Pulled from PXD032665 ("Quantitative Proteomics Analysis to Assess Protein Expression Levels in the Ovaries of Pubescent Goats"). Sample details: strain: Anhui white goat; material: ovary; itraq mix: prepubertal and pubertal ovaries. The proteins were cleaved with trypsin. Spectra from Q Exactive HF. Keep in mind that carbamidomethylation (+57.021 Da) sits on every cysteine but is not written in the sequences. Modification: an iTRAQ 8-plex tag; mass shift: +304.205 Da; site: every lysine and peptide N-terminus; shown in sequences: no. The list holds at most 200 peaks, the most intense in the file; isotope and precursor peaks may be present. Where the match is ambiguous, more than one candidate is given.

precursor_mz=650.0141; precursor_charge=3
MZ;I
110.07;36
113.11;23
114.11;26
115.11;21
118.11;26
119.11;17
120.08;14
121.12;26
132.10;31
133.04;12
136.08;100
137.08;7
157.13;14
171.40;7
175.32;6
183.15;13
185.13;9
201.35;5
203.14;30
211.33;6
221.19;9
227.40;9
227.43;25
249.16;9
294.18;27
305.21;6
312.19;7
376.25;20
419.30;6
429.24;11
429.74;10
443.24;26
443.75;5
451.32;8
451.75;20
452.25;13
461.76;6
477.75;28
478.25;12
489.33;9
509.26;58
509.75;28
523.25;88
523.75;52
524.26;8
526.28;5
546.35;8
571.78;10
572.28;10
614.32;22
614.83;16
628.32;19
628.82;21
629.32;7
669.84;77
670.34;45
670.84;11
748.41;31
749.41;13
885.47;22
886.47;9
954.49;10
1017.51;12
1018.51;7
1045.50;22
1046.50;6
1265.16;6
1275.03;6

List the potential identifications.
ALGSDHCPITLYLAL
Reliability: 0.90
Alternative assignments: none

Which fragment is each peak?
136.08  immonium Y
523.25  b_7 2+
669.84  b_10-H2O 2+
523.75  b_7 2+ isotope
670.34  b_10-H2O 2+ isotope
110.07  immonium H
748.41  b_5
132.10  y_1
203.14  y_2
443.24  b_6 2+
114.11  reporter ion
121.12  reporter ion
118.11  reporter ion
113.11  reporter ion
885.47  b_6
1045.50  b_7
115.11  reporter ion
628.82  b_9 2+ isotope
376.25  b_1
628.32  b_9 2+
119.11  reporter ion
749.41  b_5 isotope
133.04  immonium C(cam)
670.84  b_10-H2O 2+ 2nd isotope
572.28  b_8 2+ isotope
571.78  b_8 2+
185.13  y_2-H2O
886.47  b_6 isotope
489.33  b_2
546.35  b_3
524.26  b_7 2+ 2nd isotope
629.32  b_9 2+ 2nd isotope
137.08  immonium Y isotope
1046.50  b_7 isotope
305.21  whole tag

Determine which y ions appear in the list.
y1 and y2.

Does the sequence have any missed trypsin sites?
It has none.